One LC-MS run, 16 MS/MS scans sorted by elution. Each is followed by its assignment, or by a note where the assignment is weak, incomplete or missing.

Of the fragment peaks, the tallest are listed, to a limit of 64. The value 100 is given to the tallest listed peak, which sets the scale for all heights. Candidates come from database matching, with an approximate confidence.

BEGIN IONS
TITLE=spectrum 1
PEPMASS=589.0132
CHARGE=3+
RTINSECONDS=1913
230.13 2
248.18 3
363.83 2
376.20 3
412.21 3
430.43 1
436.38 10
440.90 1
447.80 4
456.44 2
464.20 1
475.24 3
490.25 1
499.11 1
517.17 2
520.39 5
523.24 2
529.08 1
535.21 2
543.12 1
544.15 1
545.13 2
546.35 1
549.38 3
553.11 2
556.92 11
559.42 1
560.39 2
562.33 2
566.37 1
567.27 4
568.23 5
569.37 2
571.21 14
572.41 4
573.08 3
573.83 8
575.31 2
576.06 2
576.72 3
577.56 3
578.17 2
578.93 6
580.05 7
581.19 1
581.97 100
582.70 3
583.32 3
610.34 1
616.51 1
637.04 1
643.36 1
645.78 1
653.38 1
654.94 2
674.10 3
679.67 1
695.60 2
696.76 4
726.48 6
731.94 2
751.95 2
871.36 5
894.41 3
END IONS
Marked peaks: {"y1": 376.20, "y2": 475.24, "y5(2+)": 436.38, "y7(2+)": 520.39, "b7": 894.41, "b7(2+)": 447.80}
Candidates, best first:
  (tmt)-EAPAQPAPEK(ac)VK(tmt): fairly confident
Formula: C74[13C]8H135N17[15N]2O23
Species: Homo sapiens
Observed mass: 1764.018 Da

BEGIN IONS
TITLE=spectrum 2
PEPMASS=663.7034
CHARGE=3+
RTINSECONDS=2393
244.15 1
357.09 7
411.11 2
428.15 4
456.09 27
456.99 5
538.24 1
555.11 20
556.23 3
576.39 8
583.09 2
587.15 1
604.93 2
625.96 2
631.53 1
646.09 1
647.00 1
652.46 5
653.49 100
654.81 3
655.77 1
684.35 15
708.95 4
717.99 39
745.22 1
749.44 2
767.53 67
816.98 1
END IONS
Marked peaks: {"y8(2+)": 576.39, "y9(2+)": 604.93, "y10(2+)": 653.49, "y11(2+)": 717.99, "y12(2+)": 767.53, "b3": 357.09, "b4": 456.09, "b5": 555.11, "b6": 684.35, "y11-H2O(2+)": 708.95, "a4": 428.15, "b4 iso1": 456.99, "b5 iso1": 556.23}
Candidates, best first:
  (ac)-AENVVEPGPPSAK(ac)RPK(tmt): fairly confident
Formula: C85[13C]4H146N23[15N]O27
Species: Homo sapiens
Observed mass: 1988.088 Da

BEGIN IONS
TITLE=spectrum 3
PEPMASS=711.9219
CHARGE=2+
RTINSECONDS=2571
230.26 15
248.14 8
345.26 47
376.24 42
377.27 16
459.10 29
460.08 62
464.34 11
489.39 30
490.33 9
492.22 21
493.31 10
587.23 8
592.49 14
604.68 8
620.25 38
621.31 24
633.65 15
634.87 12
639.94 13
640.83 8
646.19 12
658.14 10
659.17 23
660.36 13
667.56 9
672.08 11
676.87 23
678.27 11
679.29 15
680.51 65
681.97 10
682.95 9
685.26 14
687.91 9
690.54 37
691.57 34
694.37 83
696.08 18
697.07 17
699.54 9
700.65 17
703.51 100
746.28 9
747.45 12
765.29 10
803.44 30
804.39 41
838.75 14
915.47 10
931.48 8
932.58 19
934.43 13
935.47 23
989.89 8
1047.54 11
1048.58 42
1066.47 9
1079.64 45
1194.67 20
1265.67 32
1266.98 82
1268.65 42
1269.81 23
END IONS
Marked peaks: {"y1": 376.24, "y2": 489.39, "y5": 803.44, "y6": 931.48, "b1": 345.26, "b2": 492.22, "b3": 620.25, "b6": 934.43, "b7": 1047.54, "a2": 464.34, "y3 or b4-H2O": 659.17, "b5-H2O or y4": 746.28, "y2 iso1": 490.33}
Candidates, best first:
  (tmt)-DFQGSK(ac)LK(tmt): confident
Formula: C59[13C]8H109N13[15N]2O18
Species: Homo sapiens
Observed mass: 1421.829 Da

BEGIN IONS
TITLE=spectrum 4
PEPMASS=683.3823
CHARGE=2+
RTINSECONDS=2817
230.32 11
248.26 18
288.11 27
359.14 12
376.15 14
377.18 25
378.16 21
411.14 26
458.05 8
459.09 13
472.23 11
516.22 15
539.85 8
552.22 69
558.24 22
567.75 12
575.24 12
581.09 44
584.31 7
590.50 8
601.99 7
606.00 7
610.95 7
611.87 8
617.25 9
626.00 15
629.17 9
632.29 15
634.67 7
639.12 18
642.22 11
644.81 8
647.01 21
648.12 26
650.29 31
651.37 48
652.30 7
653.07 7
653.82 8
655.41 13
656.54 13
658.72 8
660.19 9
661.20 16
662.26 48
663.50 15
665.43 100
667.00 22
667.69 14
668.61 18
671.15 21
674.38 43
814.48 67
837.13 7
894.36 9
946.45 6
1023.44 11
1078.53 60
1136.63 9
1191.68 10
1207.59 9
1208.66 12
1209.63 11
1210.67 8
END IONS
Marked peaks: {"y2": 288.11, "y4": 552.22, "y7": 894.36, "y8": 1023.44, "b2": 472.23, "b3": 642.22, "b5": 814.48, "b7": 1078.53, "b7(2+)": 539.85, "b8": 1191.68, "parent-H2O(2+)": 674.38}
Candidates, best first:
  (tmt)-LEK(ac)GDYTIR: confident
Formula: C58[13C]4H101N14[15N]O19
Species: Homo sapiens
Observed mass: 1364.750 Da

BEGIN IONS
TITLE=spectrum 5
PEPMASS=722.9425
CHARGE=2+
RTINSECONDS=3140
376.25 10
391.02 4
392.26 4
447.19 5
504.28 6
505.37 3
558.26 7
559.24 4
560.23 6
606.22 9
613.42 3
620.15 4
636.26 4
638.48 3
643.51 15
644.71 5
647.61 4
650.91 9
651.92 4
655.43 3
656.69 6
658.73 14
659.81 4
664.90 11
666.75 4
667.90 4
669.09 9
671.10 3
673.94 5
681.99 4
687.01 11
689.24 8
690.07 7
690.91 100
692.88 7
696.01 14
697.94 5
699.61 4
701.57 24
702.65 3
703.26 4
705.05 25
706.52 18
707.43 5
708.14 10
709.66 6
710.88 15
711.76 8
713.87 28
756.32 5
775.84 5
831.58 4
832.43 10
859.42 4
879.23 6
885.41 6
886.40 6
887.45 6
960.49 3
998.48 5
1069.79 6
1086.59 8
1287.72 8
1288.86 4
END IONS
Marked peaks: {"y1": 376.25, "y2": 447.19, "y3": 560.23, "y4": 689.24, "y5": 859.42, "y7": 1086.59, "b4": 756.32, "b5": 885.41, "b6": 998.48, "a3": 558.26, "parent-H2O(2+)": 713.87}
Candidates, best first:
  (tmt)-ENLK(ac)EIAK(tmt): leaning
  (tmt)-NAVELELAK(tmt): doubtful
Observed mass: 1443.870 Da

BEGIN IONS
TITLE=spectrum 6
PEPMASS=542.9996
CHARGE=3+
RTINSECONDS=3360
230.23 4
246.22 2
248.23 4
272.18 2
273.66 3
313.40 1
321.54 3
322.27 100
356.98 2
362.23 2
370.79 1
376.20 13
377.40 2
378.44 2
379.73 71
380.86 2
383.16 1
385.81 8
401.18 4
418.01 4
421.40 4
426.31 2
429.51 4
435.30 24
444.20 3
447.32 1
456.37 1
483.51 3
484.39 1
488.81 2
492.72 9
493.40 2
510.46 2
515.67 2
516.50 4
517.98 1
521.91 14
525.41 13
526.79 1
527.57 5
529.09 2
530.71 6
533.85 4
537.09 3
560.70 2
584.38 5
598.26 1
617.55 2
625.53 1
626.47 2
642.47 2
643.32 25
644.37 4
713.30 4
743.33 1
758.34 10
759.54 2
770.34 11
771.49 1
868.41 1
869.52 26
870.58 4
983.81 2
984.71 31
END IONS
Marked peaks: {"y1": 376.20, "y2(2+)": 273.66, "y3": 643.32, "y3(2+)": 322.27, "y4": 758.34, "y4(2+)": 379.73, "b3": 584.38, "b4": 713.30, "b5": 770.34, "b6": 869.52, "b6(2+)": 435.30, "b7(2+)": 492.72, "b6-H2O(2+)": 426.31, "y3 iso1": 644.37, "y4 iso1": 759.54, "b5 iso1": 771.49, "b6 iso1": 870.58}
Candidates, best first:
  (tmt)-ILQEGVDPK(ac)K(tmt): confident
Formula: C68[13C]8H129N15[15N]2O21
Species: Homo sapiens
Observed mass: 1625.977 Da

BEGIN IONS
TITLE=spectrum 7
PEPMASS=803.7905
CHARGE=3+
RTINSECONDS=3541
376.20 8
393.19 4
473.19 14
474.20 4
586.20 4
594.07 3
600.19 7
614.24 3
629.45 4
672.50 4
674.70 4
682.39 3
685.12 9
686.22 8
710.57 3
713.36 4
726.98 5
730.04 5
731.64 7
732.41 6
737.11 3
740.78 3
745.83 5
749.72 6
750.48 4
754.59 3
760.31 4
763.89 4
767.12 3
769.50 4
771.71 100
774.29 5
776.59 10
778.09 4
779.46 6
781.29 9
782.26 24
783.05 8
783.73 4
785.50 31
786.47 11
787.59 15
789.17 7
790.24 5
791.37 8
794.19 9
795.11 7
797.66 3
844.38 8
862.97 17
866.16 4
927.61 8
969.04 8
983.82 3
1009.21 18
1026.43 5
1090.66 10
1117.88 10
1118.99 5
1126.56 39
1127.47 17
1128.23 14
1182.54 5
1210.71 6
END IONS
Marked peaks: {"y1": 376.20, "y2": 473.19, "y5": 787.59, "y6": 844.38, "y10": 1210.71, "y15(2+)": 862.97, "y16(2+)": 927.61, "y17(2+)": 1009.21, "b1": 393.19, "b3": 685.12, "b11(2+)": 726.98, "b16(2+)": 969.04, "y4-NH3": 713.36, "b8-NH3": 1182.54, "y2 iso1": 474.20}
Candidates, best first:
  (tmt)-YYETGSIRPGVIGGSK(ac)PK(tmt): confident
Formula: C104[13C]8H179N25[15N]2O31
Species: Homo sapiens
Observed mass: 2408.350 Da

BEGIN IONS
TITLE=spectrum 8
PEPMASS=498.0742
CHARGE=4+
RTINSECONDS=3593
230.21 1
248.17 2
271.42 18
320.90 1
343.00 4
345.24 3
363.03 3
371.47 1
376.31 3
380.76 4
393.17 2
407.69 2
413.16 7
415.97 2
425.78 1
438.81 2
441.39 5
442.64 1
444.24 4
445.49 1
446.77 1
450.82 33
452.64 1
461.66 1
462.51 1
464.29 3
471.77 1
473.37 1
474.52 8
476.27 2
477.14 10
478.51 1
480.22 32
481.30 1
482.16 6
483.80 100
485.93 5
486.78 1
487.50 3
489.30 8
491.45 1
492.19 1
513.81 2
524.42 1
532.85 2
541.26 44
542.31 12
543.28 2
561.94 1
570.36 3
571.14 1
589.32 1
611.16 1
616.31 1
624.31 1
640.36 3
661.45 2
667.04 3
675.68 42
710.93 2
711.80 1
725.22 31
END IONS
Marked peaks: {"y2": 345.24, "y3": 444.24, "y4": 541.26, "y4(2+)": 271.42, "y5": 640.36, "b6(2+)": 570.36, "b8(2+)": 675.68, "b8(3+)": 450.82, "b9(2+)": 725.22, "b9(3+)": 483.80, "y4 iso1": 542.31}
Candidates, best first:
  (tmt)-RK(tmt)GPELPLVPVK(ac)R: confident
Formula: C86[13C]8H163N23[15N]2O21
Species: Homo sapiens
Observed mass: 1988.268 Da

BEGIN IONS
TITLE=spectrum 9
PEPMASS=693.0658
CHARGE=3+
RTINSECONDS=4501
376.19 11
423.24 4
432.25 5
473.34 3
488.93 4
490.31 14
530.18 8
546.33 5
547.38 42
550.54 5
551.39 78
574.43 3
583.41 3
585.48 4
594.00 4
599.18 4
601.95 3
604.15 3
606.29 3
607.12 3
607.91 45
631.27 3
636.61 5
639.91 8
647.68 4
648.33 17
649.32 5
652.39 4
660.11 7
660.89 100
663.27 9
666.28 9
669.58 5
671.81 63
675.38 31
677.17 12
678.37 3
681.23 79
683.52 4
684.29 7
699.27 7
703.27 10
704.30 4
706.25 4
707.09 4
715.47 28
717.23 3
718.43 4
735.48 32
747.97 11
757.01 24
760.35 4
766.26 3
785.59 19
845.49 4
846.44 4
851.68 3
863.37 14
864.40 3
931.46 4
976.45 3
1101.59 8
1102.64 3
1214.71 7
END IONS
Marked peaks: {"y1": 376.19, "y2": 490.31, "y3": 547.38, "y4": 648.33, "y5": 735.48, "y6": 863.37, "y7": 976.45, "y7(2+)": 488.93, "b4": 703.27, "b5": 760.35, "b7": 931.46, "b8": 1101.59, "b8(2+)": 551.39, "b9": 1214.71, "b9(2+)": 607.91, "b10(2+)": 671.81, "b11(2+)": 715.47, "y6-H2O": 845.49, "b12-H2O(2+)": 757.01, "b13-H2O(2+)": 785.59, "a4": 675.38, "b10-H2O(2+) or b10-NH3(2+)": 663.27, "y4 iso1": 649.32, "b4 iso1": 704.30, "y6 iso1": 864.40, "b8 iso1": 1102.64}
Candidates, best first:
  (tmt)-INFVGGNK(ac)LQSTGNK(tmt): confident
Formula: C86[13C]8H155N23[15N]2O27
Species: Homo sapiens
Observed mass: 2076.176 Da

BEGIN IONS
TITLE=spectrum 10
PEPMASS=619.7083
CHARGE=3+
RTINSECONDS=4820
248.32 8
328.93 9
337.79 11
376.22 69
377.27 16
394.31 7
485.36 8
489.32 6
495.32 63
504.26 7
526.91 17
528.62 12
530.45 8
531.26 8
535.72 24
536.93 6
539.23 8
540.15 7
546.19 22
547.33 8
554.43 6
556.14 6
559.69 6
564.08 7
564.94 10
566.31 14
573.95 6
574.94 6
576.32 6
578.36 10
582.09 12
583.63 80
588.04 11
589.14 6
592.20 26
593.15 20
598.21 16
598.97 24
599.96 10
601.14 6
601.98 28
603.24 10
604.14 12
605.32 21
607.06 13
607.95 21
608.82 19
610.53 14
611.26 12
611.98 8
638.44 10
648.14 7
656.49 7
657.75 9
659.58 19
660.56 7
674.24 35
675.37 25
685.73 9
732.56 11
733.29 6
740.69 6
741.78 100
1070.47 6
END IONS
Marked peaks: {"y1": 376.22, "y2": 546.19, "y3": 674.24, "y3(2+)": 337.79, "y4(2+)": 394.31, "b7(2+)": 485.36, "b8": 1070.47, "b8(2+)": 535.72, "b9(2+)": 592.20, "b11(2+)": 741.78, "b8-H2O(2+)": 526.91, "b9-H2O(2+)": 583.63, "y1 iso1": 377.27, "y2 iso1": 547.33}
Candidates, best first:
  (tmt)-IEGTPLETIQK(ac)K(tmt): fairly confident
Formula: C78[13C]8H147N17[15N]2O25
Species: Homo sapiens
Observed mass: 1856.103 Da

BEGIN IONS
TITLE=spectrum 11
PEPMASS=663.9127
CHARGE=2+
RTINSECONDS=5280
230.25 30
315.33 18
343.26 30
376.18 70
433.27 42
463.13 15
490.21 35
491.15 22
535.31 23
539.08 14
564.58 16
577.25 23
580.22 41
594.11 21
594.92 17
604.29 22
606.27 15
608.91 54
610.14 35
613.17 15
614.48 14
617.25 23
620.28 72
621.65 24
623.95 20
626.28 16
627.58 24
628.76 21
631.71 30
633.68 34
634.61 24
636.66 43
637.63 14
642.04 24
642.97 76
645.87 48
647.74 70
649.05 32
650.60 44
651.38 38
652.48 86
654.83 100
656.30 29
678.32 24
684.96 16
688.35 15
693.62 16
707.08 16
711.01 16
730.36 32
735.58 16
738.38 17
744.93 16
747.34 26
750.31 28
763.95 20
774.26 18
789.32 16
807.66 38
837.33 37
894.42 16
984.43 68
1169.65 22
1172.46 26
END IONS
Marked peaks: {"y1": 376.18, "y2": 433.27, "y3": 580.22, "y4": 750.31, "y5": 837.33, "y6": 984.43, "b1": 343.26, "b2": 490.21, "b3": 577.25, "b4": 747.34, "b5": 894.42, "b4-NH3": 730.36, "parent-H2O(2+)": 654.83}
Candidates, best first:
  (tmt)-IFSK(ac)FGK(tmt): confident
Formula: C59[13C]8H105N11[15N]2O14
Species: Homo sapiens
Observed mass: 1325.811 Da

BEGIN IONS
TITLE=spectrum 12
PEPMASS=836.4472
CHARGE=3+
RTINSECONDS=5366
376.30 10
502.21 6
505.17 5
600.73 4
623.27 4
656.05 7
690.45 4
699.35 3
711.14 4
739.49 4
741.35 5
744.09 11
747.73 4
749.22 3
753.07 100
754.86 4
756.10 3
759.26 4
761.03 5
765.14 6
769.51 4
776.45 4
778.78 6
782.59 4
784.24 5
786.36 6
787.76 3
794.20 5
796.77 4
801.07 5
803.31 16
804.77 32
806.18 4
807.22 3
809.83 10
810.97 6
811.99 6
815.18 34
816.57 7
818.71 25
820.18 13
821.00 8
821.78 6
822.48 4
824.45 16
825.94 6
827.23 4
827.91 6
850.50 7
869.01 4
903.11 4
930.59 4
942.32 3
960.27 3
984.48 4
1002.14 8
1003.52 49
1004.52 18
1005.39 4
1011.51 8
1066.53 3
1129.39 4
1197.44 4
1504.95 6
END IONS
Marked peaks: {"y1": 376.30, "y6": 1011.51, "y11": 1504.95, "y11(2+)": 753.07, "b6": 776.45, "b8": 1003.52, "b17(2+)": 1002.14, "b18(2+)": 1066.53, "y11-H2O(2+)": 744.09, "b14-H2O(2+)": 804.77, "b8 iso1": 1004.52}
Candidates, best first:
  (tmt)-LSSASTGK(ac)PPLSVEDDFEK(tmt): confident
Formula: C105[13C]8H181N23[15N]2O38
Observed mass: 2506.320 Da

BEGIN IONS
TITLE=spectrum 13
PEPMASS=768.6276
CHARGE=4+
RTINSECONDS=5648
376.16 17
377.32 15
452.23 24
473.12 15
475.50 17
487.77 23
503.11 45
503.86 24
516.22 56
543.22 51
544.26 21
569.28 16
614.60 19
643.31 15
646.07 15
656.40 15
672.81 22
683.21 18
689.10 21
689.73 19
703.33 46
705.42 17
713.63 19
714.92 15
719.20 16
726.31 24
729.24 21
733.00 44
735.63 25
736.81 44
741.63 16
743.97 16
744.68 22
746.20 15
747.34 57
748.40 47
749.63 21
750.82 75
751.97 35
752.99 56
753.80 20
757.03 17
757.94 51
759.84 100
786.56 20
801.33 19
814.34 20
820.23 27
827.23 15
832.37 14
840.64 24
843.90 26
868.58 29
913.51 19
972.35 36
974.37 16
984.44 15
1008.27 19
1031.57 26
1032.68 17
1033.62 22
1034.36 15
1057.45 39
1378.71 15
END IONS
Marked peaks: {"y5": 543.22, "y10": 1057.45, "y14(2+)": 759.84, "b5": 719.20, "b6": 832.37, "b8": 974.37, "b9": 1031.57, "b19(2+)": 1008.27, "b6-H2O": 814.34, "y19(2+) or b18(2+)": 972.35, "y5 iso1": 544.26, "b9 iso1": 1032.68}
Candidates, best first:
  (tmt)-TEDSGLAAGPPEAAGENFAPC(cam)SVAPGK(ac)SL: fairly confident
Formula: C129[13C]4H208N33[15N]O47S
Species: Homo sapiens
Observed mass: 3070.481 Da

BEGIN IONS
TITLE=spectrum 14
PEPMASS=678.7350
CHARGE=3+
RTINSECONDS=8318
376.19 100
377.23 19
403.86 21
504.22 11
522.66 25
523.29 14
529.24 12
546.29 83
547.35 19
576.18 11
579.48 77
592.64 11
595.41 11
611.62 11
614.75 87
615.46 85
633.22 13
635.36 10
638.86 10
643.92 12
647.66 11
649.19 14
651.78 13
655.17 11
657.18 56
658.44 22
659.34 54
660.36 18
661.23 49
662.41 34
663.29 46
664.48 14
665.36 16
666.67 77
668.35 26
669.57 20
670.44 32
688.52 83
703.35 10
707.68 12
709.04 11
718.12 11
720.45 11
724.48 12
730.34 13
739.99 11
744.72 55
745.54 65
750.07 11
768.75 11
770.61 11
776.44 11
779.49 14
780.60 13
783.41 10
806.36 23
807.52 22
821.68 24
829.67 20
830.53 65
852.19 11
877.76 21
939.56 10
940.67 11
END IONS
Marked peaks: {"y1": 376.19, "y2": 546.29, "y3": 659.34, "y4": 806.36, "y10(2+)": 745.54, "b4": 658.44, "b7(2+)": 522.66, "b8(2+)": 579.48, "b9(2+)": 614.75, "b10(2+)": 688.52, "b11(2+)": 744.72, "y1 iso1": 377.23, "y2 iso1": 547.35, "y3 iso1": 660.36}
Candidates, best first:
  (tmt)-VESLQEEIAFLK(ac)K(tmt): confident
Formula: C88[13C]8H158N18[15N]2O27
Species: Homo sapiens
Observed mass: 2033.183 Da

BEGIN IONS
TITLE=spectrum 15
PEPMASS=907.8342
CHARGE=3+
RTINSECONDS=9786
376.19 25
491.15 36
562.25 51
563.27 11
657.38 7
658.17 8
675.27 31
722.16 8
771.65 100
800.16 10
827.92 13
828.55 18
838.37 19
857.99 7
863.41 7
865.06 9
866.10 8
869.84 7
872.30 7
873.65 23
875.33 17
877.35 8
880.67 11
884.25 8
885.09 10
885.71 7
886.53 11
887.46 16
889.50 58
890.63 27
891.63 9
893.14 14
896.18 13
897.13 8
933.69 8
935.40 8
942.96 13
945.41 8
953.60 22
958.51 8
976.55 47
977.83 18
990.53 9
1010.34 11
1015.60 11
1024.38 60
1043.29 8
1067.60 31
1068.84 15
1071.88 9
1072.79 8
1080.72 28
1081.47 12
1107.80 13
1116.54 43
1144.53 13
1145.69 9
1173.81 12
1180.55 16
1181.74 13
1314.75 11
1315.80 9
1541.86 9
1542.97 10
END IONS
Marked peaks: {"y1": 376.19, "y3": 562.25, "y4": 675.27, "y5": 838.37, "y6": 953.60, "y7": 1067.60, "y8": 1180.55, "y14(2+)": 873.65, "b6": 889.50, "b7": 976.55, "b11": 1314.75, "b12(2+)": 722.16, "b13": 1541.86, "b13(2+)": 771.65, "b14(2+)": 827.92, "b15(2+)": 885.09, "b16(2+)": 942.96, "b17(2+)": 1024.38, "b18(2+)": 1080.72, "b20(2+)": 1173.81, "y4-H2O": 657.38, "y6-H2O": 935.40, "b6-NH3": 872.30, "b7-H2O": 958.51, "b16-H2O(2+)": 933.69, "y2 or b3": 491.15, "y18(2+) or b19(2+)": 1116.54, "b9 or y19(2+)": 1144.53, "y3 iso1": 563.27, "b6 iso1": 890.63, "y8 iso1": 1181.74, "b11 iso1": 1315.80}
Candidates, best first:
  (tmt)-GFGDLK(ac)SPAGLQVLNDYLADK(tmt): confident
Formula: C118[13C]8H199N27[15N]2O37
Species: Homo sapiens
Observed mass: 2720.481 Da

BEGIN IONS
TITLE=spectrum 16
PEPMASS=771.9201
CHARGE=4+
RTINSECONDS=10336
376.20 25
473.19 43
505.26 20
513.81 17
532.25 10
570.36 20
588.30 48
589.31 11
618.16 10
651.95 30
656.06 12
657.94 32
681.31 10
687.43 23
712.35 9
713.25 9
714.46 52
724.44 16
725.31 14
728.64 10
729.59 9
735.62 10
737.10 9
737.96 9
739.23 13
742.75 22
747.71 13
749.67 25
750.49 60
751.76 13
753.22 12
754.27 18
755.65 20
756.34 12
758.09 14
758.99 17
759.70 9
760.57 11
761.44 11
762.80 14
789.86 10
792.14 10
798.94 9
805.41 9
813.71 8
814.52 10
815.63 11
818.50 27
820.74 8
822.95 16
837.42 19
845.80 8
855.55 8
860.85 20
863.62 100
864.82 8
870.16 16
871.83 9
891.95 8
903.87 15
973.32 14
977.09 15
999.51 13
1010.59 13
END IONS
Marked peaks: {"y1": 376.20, "y2": 505.26, "y13(2+)": 891.95, "b5": 713.25, "b10(2+)": 651.95, "a3": 473.19, "y5 or y12(2+)": 818.50}
Candidates, best first:
  (tmt)-DVGIVALEIYFPSQYVDQAELEK(tmt): fairly confident
Formula: C137[13C]8H224N28[15N]2O43
Species: Homo sapiens
Observed mass: 3083.651 Da

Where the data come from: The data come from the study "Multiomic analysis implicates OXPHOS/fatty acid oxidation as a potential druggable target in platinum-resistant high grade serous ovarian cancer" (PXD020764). Taxon: Homo sapiens. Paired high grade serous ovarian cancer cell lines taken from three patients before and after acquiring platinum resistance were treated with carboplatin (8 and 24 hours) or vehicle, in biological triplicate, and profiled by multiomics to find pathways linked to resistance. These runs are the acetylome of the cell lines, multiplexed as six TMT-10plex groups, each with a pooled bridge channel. Cell lysates digested, acetyl-lysine peptides enriched with an antibody, TMT-10plex labelled with a pooled bridge channel, analysed by LC-MS/MS on an Orbitrap Fusion. Experimental condition: material: cells; health: high grade serous ovarian cancer; extract: acetyl-lysine peptide enrichment (acetylome); multiplexed conditions: cell line pairs (platinum-sensitive and resistant), carboplatin 8 h, 24 h or vehicle, plus bridge channel. Protease for the digest: trypsin. Acquired on Orbitrap Fusion with CID. MS2 resolution: low (0.5 m/z tolerance).